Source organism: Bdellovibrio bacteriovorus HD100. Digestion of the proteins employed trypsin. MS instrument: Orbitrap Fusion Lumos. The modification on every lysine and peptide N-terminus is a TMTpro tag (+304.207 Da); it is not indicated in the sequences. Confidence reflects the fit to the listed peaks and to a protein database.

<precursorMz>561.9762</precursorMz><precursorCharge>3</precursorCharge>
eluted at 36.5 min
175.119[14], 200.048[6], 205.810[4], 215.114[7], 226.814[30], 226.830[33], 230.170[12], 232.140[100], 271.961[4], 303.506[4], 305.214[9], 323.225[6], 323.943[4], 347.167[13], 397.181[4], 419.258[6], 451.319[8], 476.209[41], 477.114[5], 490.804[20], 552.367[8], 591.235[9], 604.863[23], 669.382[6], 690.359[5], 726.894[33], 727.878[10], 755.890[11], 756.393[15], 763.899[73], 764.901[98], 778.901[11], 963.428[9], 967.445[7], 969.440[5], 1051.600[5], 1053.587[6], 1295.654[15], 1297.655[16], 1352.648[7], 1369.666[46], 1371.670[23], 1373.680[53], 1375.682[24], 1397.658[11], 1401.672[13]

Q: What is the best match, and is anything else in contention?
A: NEKLDEDGR 0.99

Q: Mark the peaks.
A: 175.119: y1, 232.140: y2, 347.167: y3, 476.209: y4, 591.235: y5, 419.258: b1, 490.804: b3^2, 604.863: b5^2, 669.382: b6^2, 726.894: b7^2, 215.114: y2-NH3, 305.214: cleaved tag

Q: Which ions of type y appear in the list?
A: y1, y2, y3, y4 and y5.